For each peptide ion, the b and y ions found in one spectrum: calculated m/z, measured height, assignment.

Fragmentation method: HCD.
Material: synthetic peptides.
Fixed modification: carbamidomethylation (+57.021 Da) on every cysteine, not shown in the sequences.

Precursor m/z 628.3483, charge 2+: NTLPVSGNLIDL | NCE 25
[
[132.102,6201] "y1"
[216.098,3101] "b2"
[247.129,10000] "y2"
[329.182,2600] "b3"
[360.213,900] "y3"
[426.235,1801] "b4"
[525.303,1100] "b5"
[612.335,1000] "b6"
[731.393,1000] "y7"
[783.400,3101] "b8"
[896.484,5400] "b9"
[927.515,5601] "y9"
[1009.568,3201] "b10"
[1124.595,2800] "b11"
]

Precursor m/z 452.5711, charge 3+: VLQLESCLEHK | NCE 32
[
[147.113,2250] "y1"
[207.111,625] "y3++"
[213.160,3999] "b2"
[284.172,7627] "y2"
[341.218,1375] "b3"
[343.668,625] "y5++"
[387.184,2876] "y6++"
[413.214,2876] "y3"
[451.705,1375] "y7++"
[454.302,250] "b4"
[508.247,2375] "y8++"
[526.298,3250] "y4"
[572.277,875] "y9++"
[628.819,750] "y10++"
[686.329,3501] "y5"
[773.361,10000] "y6"
[902.404,7749] "y7"
[1015.488,5874] "y8"
]

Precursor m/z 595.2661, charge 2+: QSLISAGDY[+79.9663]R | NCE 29
[
[175.119,200] "y1"
[216.098,1500] "b2"
[329.182,2100] "b3"
[418.149,2700] "y2"
[431.179,200] "y7++"
[442.266,200] "b4"
[533.176,200] "y3"
[590.197,2600] "y4"
[661.234,2800] "y5"
[748.266,10000] "y6"
[861.350,3201] "y7"
[974.434,1801] "y8"
[1061.466,700] "y9"
]

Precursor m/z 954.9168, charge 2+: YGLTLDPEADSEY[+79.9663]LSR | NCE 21
[
[262.151,200] "y2"
[334.176,300] "b3"
[375.235,200] "y3"
[435.224,1400] "b4"
[548.308,1801] "b5"
[618.265,200] "y4"
[623.753,200] "y10++"
[663.335,6699] "b6"
[681.266,200] "y11++"
[737.809,200] "y12++"
[788.332,1500] "y13++"
[834.339,1200] "y6"
[844.874,500] "y14++"
[889.430,200] "b8"
[949.366,900] "y7"
[960.467,200] "b9"
[1020.403,900] "y8"
[1075.494,400] "b10"
[1246.499,10000] "y10"
[1361.526,4199] "y11"
[1474.610,1000] "y12"
]

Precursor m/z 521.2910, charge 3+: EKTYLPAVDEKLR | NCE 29
[
[175.119,300] "y1"
[208.653,100] "y3++"
[258.145,600] "b2"
[273.174,700] "y4++"
[288.203,400] "y2"
[330.687,900] "y5++"
[359.193,400] "b3"
[366.700,200] "b6++"
[380.222,1000] "y6++"
[402.219,100] "b7++"
[415.740,200] "y7++"
[416.298,600] "y3"
[464.267,10000] "y8++"
[520.809,2800] "y9++"
[522.256,200] "b4"
[545.341,1000] "y4"
[602.340,1100] "y10++"
[635.340,500] "b5"
[652.864,2900] "y11++"
[660.367,3401] "y5"
[759.436,1600] "y6"
[803.430,500] "b7"
[830.473,1000] "y7"
[927.526,3799] "y8"
[1017.525,100] "b9"
[1040.610,300] "y9"
]